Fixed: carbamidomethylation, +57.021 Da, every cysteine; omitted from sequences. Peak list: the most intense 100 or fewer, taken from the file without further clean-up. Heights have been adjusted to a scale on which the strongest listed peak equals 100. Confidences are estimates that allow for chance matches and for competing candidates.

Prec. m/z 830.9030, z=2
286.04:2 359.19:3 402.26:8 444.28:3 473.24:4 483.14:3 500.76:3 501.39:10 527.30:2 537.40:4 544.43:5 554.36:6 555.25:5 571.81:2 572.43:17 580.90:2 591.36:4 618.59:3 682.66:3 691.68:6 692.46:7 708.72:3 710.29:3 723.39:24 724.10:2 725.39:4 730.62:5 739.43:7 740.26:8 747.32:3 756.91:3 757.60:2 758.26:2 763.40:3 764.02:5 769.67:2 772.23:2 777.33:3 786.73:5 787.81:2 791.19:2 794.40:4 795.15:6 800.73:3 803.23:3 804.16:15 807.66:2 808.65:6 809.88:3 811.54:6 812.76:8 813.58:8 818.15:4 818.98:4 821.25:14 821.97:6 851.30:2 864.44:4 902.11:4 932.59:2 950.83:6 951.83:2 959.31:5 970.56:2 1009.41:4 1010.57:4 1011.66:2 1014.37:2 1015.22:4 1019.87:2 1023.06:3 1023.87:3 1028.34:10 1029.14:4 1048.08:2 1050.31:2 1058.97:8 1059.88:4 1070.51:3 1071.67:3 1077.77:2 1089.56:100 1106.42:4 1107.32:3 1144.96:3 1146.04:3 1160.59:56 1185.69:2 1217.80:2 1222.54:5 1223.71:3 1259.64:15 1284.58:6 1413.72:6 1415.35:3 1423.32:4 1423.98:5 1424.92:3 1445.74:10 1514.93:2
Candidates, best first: {"SQWVAPQSWDVETK": 0.99}
PTMs: none
Calculated monoisotopic mass: 1659.7893 Da
Mass error: +1.3 ppm
Intensity explained: 46%
Source protein: Adenylate cyclase (CYR1, P08678)
Protein positions: 458-471
Measured neutral mass: 1659.791 Da
Residues the ladder does not order: S1-Q2, P6-Q7, T13-K14
Assignments: 591.36 (y5); 777.33 (y6); 864.44 (y7); 1089.56 (y9); 1160.59 (y10); 1259.64 (y11); 1445.74 (y12); 723.39 (y12(2+)); 402.26 (b3); 501.39 (b4); 572.43 (b5); 1070.51 (b9); 1185.69 (b10); 1284.58 (b11); 1413.72 (b12); 359.19 (y3-H2O); 554.36 (b5-H2O); 473.24 (a4)

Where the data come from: The sample was taken from Saccharomyces cerevisiae. Sample conditions: run type: fraction series; material: daughter cells; time: one synchronized cell cycle from virgin G1 cells; fraction: 4. The digesting enzyme was trypsin. The mass spectrometer used for acquisition was LTQ Orbitrap. Fragment masses are of low resolution, good to about 0.5 m/z.